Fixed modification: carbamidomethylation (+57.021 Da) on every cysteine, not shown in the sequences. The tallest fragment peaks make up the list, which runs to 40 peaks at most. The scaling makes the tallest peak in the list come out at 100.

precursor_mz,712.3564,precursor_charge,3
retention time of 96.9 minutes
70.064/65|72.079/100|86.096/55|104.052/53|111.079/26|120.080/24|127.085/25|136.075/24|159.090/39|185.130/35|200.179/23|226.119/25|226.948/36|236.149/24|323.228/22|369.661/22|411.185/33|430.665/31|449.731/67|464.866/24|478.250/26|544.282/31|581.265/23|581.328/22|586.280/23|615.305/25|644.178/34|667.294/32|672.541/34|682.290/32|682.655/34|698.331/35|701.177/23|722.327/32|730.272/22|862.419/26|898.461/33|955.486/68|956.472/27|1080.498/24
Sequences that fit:
1) DVMFNDFVIVGPSNDPAGIK: 0.60
Precursor neutral mass: 2134.047 Da
Ion assignments: 70.064 [imm P] | 72.079 [imm V] | 86.096 [imm L/I] | 104.052 [imm M] | 120.080 [imm F] | 226.119 [int. PAG] | 449.731 [y9^2] | 478.250 [y10^2] | 898.461 [y9] | 955.486 [y10]

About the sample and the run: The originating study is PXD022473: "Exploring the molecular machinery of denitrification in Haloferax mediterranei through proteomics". Sampled organism(s): Haloferax mediterranei ATCC 33500. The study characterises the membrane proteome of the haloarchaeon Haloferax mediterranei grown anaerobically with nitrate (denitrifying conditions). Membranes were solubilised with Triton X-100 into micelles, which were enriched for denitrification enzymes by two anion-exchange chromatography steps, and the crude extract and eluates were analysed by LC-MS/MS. Sample details: strain: R-4 (ATCC 33500); material: membrane fraction (detergent micelles); genotype: wild type; treatment: anaerobic with 50 mM nitrate (denitrifying); time: 6 days anaerobic incubation; medium: 20% salt water with 0.5% yeast extract; extract: Triton X-100 solubilised membrane proteins; method: reversed-phase peptide LC, positive ESI QTOF, Auto MS/MS. The digesting enzyme was trypsin. The fragments were produced by CID.